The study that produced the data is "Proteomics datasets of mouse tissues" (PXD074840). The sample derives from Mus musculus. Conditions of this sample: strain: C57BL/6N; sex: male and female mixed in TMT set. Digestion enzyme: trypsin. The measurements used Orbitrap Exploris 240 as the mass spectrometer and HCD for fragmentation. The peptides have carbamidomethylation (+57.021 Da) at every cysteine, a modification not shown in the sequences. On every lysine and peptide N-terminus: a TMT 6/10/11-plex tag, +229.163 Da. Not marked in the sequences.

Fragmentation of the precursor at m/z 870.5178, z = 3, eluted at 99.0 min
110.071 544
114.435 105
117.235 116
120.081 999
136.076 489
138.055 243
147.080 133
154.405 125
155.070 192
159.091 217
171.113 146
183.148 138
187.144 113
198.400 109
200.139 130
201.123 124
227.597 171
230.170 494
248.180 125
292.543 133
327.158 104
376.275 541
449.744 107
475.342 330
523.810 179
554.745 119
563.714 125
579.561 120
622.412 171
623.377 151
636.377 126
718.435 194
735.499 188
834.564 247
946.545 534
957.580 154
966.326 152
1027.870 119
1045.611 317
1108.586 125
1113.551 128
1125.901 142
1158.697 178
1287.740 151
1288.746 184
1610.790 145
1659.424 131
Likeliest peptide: LFDLLDVLEFNQVVIFVK, probability 99%
PTMs: only the fixed ones; Chemical formula: C121[13C]8H203N23[15N]2O31; Monoisotopic mass: 2608.5286 Da; Bonds covered: 10 of 17; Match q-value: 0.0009; Order not shown by the fragments: L1-L4, L5-D6, F10-V13
Annotation:
376.275  y1
475.342  y2
622.412  y3
735.499  y4
834.564  y5
718.435  b4
946.545  b6
1045.611  b7
1158.697  b8
1287.740  b9
120.081  imm F
230.170  whole tag
1288.746  b9 iso1